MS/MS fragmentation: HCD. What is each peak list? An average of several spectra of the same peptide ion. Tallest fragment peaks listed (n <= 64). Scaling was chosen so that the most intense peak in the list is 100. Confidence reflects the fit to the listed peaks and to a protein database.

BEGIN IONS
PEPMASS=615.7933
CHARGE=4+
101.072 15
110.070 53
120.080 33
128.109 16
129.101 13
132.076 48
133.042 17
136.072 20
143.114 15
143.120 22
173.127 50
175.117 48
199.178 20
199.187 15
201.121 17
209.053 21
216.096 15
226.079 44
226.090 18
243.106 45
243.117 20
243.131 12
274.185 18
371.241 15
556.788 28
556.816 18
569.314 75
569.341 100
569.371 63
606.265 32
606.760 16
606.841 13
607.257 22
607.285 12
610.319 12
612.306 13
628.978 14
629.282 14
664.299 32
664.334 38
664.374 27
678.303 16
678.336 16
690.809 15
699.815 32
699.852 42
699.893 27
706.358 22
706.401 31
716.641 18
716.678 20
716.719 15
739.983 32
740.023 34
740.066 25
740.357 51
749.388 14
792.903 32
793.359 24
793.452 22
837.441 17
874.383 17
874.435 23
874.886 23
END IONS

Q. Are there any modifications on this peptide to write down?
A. None to report.

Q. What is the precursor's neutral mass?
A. In daltons, 2459.144, from (m/z − 1.00728) × 4.

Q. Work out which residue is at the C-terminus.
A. R (arginine).

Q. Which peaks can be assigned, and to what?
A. 175.117 is y1 +R, 274.185 is y2 +V, 371.241 is y3 +P, 569.341 is y5 +PT, 706.401 is y6 +H, 837.441 is y7 +M, 556.788 is y9 2+ +FQ, 664.334 is y11 2+ +SQ, 699.852 is y12 2+ +A, 749.388 is y13 2+ +V, 792.903 is y14 2+ +S, 874.435 is y15 2+ +Y, 628.978 is y16 3+ +H, 740.023 is y19 3+ +ADF, 243.106 is b2 +NQ, 612.306 is y10-NH3 2+, 226.079 is b2-NH3, 216.096 is internal SQ, 101.072 is imm(Q), 110.070 is imm(H), 120.080 is imm(F), 740.357 is y19 3+ iso1

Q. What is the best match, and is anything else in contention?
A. NQADFHYSVASQFQMHPTPVR
ID confidence: secure

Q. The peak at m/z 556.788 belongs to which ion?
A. The ion y9 2+ accounts for m/z 556.788: the last 9 residues (FQMHPTPVR), charge 2+.